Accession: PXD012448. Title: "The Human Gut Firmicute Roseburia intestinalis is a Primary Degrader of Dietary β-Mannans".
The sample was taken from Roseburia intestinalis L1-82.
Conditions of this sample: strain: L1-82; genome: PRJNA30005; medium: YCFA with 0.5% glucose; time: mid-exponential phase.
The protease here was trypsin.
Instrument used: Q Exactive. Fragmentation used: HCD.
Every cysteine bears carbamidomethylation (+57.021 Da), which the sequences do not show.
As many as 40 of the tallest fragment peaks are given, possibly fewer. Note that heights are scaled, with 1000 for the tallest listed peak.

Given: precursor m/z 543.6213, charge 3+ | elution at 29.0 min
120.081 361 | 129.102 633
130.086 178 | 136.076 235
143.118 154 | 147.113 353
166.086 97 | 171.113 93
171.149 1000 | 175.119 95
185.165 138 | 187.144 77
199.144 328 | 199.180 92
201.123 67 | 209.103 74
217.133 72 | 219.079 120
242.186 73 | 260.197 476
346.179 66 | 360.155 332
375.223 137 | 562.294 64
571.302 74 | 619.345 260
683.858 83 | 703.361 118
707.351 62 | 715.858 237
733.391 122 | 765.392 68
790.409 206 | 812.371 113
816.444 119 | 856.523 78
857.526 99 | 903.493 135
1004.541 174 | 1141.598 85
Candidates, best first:
1) VVM(+15.99)AAHTLGNPFDLK - 0.99
Elemental formula: C73H117N19O21S | Monoisotopic mass: 1627.8392 Da | Share of listed intensity explained: 81% | Bond coverage: 12 of 14 | Neutral mass: 1627.842 Da
Ion assignments:
m/z 147.113: y1 +K
m/z 260.197: y2 +L
m/z 375.223: y3 +D
m/z 619.345: y5 +PF
m/z 733.391: y6 +N
m/z 790.409: y7 +G
m/z 903.493: y8 +L
m/z 1004.541: y9 +T
m/z 1141.598: y10 +H
m/z 571.302: y10²⁺
m/z 715.858: y13²⁺ +M(+15.99)AA
m/z 765.392: y14²⁺ +V
m/z 199.144: b2 +VV
m/z 346.179: b3 +M(+15.99)
m/z 129.102: y1-H2O
m/z 130.086: y1-NH3
m/z 242.186: y2-H2O
m/z 562.294: y10-H2O²⁺
m/z 683.858: y13-CH4SO²⁺
m/z 707.351: y13-NH3²⁺
m/z 171.149: a2
m/z 143.118: internal LG-CO
m/z 171.113: internal LG
m/z 209.103: internal AH
m/z 219.079: internal M(+15.99)A
m/z 360.155: internal PFD
m/z 120.081: immonium F